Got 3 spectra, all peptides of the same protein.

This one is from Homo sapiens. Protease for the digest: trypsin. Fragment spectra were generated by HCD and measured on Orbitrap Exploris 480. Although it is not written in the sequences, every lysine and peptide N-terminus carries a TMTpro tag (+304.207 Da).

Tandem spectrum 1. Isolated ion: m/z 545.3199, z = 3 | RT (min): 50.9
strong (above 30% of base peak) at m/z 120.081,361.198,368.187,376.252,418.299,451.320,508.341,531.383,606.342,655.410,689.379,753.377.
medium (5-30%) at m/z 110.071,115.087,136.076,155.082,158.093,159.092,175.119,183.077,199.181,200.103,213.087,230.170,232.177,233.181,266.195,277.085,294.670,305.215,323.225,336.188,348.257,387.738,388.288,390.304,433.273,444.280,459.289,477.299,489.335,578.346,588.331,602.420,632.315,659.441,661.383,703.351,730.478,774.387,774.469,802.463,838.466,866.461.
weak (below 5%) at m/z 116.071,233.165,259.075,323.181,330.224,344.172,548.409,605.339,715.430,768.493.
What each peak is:
* 120.081 = imm. F
* 259.075 = EM(+15.99)-H2O internal
* 277.085 = EM(+15.99) internal
* 305.215 = whole tag
* 348.257 = a1
* 376.252 = b1
* 451.320 = y1
* 459.289 = b2-H2O
* 477.299 = b2
* 508.341 = y2
* 578.346 = a3
* 588.331 = b3-H2O
* 606.342 = b3
* 655.410 = y3
* 689.379 = b4-CH4SO
* 753.377 = b4
* 768.493 = y4
* 802.463 = b5-CH4SO
* 838.466 = a5
* 866.461 = b5
Best hit: ATEM(+15.99)LIFGK [99%]

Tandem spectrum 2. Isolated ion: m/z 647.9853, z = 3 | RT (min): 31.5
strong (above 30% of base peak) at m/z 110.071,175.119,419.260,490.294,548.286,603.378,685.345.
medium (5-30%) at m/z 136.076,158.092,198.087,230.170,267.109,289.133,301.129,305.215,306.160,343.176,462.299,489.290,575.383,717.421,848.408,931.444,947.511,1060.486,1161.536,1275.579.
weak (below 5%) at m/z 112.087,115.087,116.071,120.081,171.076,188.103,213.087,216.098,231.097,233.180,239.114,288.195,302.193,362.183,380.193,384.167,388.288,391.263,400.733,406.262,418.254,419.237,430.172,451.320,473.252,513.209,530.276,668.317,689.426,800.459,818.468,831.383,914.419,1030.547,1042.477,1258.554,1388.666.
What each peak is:
* 110.071 = imm. H
* 112.087 = imm. R-NH3
* 136.076 = imm. Y
* 158.092 = y1-NH3
* 175.119 = y1
* 188.103 = NT-CO internal
* 198.087 = NT-H2O internal
* 213.087 = TE-H2O internal
* 216.098 = NT internal
* 231.097 = TE internal
* 239.114 = HE-CO internal
* 267.109 = HE internal
* 289.133 = y2-NH3
* 301.129 = YH internal
* 305.215 = whole tag
* 306.160 = y2
* 343.176 = y5²⁺
* 362.183 = HEI-H2O internal
* 380.193 = HEI internal
* 391.263 = a1
* 419.260 = b1
* 430.172 = YHE internal
* 462.299 = a2
* 490.294 = b2
* 530.276 = y4-H2O
* 548.286 = y4
* 575.383 = a3
* 603.378 = b3
* 668.317 = y5-NH3
* 685.345 = y5
* 689.426 = a4
* 717.421 = b4
* 800.459 = b5-H2O
* 818.468 = b5
* 831.383 = y6-NH3
* 848.408 = y6
* 931.444 = y7-CH4SO
* 947.511 = b6
* 1030.547 = b7-CH4SO
* 1060.486 = y8-CH4SO
* 1161.536 = y9-CH4SO
* 1275.579 = y10-CH4SO
* 1388.666 = y11-CH4SO
Best hit: NAINTEM(+15.99)YHEIMR [99%]

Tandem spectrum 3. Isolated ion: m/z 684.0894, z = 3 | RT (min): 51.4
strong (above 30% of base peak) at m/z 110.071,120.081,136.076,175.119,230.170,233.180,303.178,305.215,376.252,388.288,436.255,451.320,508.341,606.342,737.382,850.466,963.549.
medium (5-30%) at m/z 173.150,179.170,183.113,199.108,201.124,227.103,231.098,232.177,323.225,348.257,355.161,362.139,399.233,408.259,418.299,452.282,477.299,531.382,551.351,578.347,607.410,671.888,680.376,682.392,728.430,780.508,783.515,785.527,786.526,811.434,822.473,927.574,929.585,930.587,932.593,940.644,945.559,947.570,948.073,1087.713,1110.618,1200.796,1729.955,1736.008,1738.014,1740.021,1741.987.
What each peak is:
* 120.081 = imm. F
* 305.215 = whole tag
* 348.257 = a1
* 362.139 = TEM internal
* 376.252 = b1
* 451.320 = y1
* 477.299 = b2
* 578.347 = a3
* 606.342 = b3
* 737.382 = b4
* 822.473 = a5
* 850.466 = b5
* 940.644 = y3
* 963.549 = b6
* 1087.713 = y4
* 1110.618 = b7
* 1200.796 = y5
Best hit: ATEMLIFGKK [98%]

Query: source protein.
Enoyl-CoA delta isomerase 2 (ECI2, O75521).

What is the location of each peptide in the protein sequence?
NAINTEMYHEIMR (162-174), ATEMLIFGK (296-304), ATEMLIFGKK (296-305).

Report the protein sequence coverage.
23 out of 394 residues (6%).